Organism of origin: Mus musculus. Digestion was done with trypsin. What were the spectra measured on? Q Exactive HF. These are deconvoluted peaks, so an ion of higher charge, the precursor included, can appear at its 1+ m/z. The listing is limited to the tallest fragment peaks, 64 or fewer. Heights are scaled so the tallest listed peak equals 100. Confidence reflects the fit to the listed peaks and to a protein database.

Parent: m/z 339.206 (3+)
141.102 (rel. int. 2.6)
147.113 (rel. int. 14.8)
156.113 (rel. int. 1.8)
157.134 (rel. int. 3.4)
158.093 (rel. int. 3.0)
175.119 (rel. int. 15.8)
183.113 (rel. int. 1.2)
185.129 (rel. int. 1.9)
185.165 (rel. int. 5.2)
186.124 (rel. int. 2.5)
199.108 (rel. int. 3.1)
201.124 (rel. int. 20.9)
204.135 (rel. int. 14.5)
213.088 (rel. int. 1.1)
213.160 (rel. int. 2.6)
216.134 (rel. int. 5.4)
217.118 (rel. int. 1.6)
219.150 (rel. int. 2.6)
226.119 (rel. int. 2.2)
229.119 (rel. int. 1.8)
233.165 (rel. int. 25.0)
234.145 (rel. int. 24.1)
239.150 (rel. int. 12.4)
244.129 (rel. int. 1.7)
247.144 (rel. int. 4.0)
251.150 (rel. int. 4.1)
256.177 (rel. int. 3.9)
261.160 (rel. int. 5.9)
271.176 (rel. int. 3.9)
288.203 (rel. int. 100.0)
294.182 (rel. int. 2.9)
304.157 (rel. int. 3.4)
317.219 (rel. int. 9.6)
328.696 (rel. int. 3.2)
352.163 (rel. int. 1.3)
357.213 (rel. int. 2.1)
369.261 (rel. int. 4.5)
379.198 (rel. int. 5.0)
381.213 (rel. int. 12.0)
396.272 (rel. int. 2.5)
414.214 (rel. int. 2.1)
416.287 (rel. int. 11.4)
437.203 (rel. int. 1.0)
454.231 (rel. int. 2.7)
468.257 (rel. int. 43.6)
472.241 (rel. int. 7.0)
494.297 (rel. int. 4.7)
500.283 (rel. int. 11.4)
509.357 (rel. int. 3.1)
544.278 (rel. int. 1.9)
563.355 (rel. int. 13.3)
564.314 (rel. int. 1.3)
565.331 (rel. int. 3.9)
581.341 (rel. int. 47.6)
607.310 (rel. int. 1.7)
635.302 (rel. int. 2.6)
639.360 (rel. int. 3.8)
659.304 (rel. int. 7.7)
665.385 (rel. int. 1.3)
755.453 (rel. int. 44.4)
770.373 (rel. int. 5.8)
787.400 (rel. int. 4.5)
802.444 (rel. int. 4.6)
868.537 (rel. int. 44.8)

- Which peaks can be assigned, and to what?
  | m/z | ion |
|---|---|
| 158.093 | y(1)-NH3 |
| 175.119 | y(1) |
| 185.165 | int(LV-CO) |
| 201.124 | int(DL-CO) |
| 213.088 | int(PD) |
| 213.160 | int(LV) |
| 229.119 | int(DL) |
| 233.165 | a(2) |
| 256.177 | int(VR) |
| 261.160 | b(2) |
| 271.176 | y(2)-NH3 |
| 288.203 | y(2) |
| 328.696 | y(5)++ |
| 369.261 | int(LVR) |
| 468.257 | int(VRPD) |
| 500.283 | y(4) |
| 639.360 | y(5)-NH3 |
| 755.453 | y(6) |
| 868.537 | y(7) |

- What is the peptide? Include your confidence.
  FLVRPDLR
Match confidence: 0.99

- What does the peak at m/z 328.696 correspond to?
  The peak at m/z 328.696 belongs to y(5)++, i.e. the last 5 residues (RPDLR), charge 2+.

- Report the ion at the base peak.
  Assignment for m/z 288.203: y(2), i.e. the last 2 residues (LR), charge 1+.

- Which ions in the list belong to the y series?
  y1, y2, y4, y5, y6 and y7.

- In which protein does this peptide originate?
  DNA oxidative demethylase ALKBH2 (Alkbh2, Q6P6J4), residues 4 to 11.